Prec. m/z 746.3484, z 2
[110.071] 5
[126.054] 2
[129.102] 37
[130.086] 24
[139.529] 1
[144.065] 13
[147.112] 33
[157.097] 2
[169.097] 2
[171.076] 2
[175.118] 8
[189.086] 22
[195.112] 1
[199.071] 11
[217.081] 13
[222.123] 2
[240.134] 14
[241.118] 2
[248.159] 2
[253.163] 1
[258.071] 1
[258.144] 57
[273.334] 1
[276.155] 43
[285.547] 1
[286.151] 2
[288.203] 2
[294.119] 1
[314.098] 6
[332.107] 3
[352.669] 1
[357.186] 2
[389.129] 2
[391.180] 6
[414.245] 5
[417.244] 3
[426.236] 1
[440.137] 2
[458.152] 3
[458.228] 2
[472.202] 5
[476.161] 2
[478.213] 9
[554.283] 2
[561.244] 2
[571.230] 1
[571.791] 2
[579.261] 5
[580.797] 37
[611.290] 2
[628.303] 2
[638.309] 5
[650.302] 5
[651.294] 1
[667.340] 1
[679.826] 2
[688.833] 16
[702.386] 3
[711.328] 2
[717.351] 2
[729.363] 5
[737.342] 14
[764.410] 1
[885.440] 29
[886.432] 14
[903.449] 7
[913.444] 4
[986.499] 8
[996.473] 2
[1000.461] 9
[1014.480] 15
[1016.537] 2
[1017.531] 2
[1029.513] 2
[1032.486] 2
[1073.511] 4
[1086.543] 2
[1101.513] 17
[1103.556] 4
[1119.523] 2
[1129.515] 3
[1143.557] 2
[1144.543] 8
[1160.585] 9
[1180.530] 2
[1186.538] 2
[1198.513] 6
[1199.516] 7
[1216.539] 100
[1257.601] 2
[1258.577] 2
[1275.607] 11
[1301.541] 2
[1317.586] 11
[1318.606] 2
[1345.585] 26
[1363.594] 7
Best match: DTDGSLRPATSDEK
Confidence in the match: secure
Other contenders: n/a
Modifications: none; Elemental formula: C59H98N18O27; Calculated mass: 1490.6849 Da; Backbone bonds with an ion: 12 of 13; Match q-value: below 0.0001; Neutral mass: 1490.682 Da; Residues whose order the peaks leave open: R7-P8
Ions assigned: 1216.539 b12 | 258.144 y2-H2O | 276.155 y2 | 129.102 y1-H2O | 580.797 y11++ | 147.112 y1 | 885.440 y8-H2O | 1345.585 b13 | 130.086 y1-NH3 | 189.086 a2 | 1101.513 b11 | 688.833 y13++ | 1014.480 b10 | 737.342 parent-H2O++ | 217.081 b2 | 1275.607 y12 | 1317.586 a13 | 199.071 b2-H2O | 478.213 y4 | 1160.585 y11 | 903.449 y8 | 1199.516 b12-NH3 | 391.180 y3 | 314.098 b3-H2O | 472.202 internal PATSD | 579.261 y5 | 638.309 y12++ | 414.245 internal GSLR | 650.302 y6 | 1073.511 a11 | 1103.556 y10 | 458.152 b5-H2O | 332.107 b3 | 1258.577 y12-NH3 | 1143.557 y11-NH3 | 169.097 internal PA | 679.826 y13-H2O++ | 571.791 y11-H2O++ | 476.161 b5 | 389.129 b4 | 1257.601 y12-H2O | 996.473 b10-H2O | 1086.543 y10-NH3 | 1016.537 y9 | 561.244 y5-H2O | 571.230 b6-H2O

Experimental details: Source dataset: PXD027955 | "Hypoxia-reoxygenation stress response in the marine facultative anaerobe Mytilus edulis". Sample species: Mytilus edulis. Experimental condition: material: digestive gland mitochondria; extract: phosphoprotein enrichment; treatment: normoxic control. The digestion used trypsin. The instrument was Q Exactive.